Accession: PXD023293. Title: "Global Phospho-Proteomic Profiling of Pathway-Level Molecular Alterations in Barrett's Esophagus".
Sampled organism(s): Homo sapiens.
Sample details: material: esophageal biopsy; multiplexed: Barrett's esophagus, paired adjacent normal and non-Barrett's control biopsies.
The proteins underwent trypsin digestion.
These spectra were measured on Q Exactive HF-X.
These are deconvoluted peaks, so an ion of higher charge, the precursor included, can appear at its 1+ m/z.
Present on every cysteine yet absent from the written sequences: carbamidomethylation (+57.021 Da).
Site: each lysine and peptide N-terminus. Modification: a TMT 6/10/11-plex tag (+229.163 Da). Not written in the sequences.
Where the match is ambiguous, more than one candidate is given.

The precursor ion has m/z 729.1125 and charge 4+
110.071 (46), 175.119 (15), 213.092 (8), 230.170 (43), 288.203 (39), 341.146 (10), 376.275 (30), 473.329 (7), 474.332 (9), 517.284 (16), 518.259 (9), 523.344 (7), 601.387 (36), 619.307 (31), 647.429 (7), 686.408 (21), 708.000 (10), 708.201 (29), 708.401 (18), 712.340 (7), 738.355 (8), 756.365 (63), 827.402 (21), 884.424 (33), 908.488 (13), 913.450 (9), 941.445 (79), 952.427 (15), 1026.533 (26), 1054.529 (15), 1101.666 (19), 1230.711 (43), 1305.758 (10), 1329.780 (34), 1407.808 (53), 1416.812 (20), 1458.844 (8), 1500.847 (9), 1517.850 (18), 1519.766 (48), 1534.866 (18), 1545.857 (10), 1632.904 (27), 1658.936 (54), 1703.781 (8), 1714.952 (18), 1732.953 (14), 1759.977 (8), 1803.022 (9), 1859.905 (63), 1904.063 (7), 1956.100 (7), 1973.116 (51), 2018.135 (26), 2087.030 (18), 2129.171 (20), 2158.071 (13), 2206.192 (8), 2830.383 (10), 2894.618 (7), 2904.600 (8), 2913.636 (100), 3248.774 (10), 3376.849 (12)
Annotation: 110.071: imm. H, 230.170: whole tag, 341.146: PQD internal, 376.275: y1, 518.259: b2, 601.387: y3, 619.307: b3, 738.355: b4-H2O, 756.365: b4, 827.402: b5, 884.424: b6, 908.488: y5, 913.450: a7, 941.445: b7, 1026.533: a8, 1054.529: b8, 1519.766: y10, 1859.905: y13, 2087.030: y16, 2158.071: y17
Sequence: QCTHAGGLPQDWRGPDFCPQK
P(correct): 0.99
Modifications: only the fixed ones
Backbone bonds with an ion: 11 of 20
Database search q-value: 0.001
Protein's organism: Homo sapiens
Neutral mass: 2912.421 Da
Residues the ladder does not order: Q1-C2, P9-D11, W12-D16, F17-C18, P19-Q20